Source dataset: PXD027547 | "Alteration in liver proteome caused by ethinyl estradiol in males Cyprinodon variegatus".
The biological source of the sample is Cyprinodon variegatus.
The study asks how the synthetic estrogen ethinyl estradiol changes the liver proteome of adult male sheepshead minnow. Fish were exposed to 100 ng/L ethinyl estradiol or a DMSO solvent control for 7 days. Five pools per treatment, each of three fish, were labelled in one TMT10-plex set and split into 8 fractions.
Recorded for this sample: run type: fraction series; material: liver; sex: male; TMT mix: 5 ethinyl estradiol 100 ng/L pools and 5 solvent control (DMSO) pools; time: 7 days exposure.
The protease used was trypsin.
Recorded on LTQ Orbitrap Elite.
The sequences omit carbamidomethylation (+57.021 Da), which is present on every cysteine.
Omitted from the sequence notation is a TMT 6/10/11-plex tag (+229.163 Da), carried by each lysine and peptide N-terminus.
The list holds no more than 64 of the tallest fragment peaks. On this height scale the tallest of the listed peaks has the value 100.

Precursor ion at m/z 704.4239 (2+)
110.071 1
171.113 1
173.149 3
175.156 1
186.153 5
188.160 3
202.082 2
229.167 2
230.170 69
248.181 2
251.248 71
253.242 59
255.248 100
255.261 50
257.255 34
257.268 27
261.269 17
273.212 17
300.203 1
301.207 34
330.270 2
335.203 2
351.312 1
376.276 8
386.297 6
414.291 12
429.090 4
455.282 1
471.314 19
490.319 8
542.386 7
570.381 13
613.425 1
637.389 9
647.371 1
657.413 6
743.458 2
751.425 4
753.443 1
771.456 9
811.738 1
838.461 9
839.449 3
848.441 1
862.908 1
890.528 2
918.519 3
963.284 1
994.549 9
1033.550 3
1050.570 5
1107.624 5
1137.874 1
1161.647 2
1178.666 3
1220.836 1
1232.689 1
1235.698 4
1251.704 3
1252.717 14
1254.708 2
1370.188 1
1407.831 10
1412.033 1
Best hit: AIGVSNFNK (0.99)
PTMs: only the fixed ones; Formula: C58[13C]8H108N14[15N]2O17; Error: +3.2 ppm; Share of listed intensity explained: 37%; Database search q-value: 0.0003; Measured neutral mass: 1406.833 Da
Fragment matches: [(230.170, "intact tag"), (301.207, "b(1)+"), (471.314, "b(3)+"), (273.212, "a(1)+"), (570.381, "b(4)+"), (414.291, "b(2)+"), (1407.831, "precursor+"), (771.456, "b(6)+"), (637.389, "y(3)+"), (994.549, "y(7)+"), (838.461, "y(5)+"), (490.319, "y(2)+"), (376.276, "y(1)+"), (542.386, "a(4)+"), (386.297, "a(2)+"), (657.413, "b(5)+"), (751.425, "y(4)+"), (918.519, "b(7)+"), (890.528, "a(7)+"), (743.458, "a(6)+"), (753.443, "b(6)-H2O+")]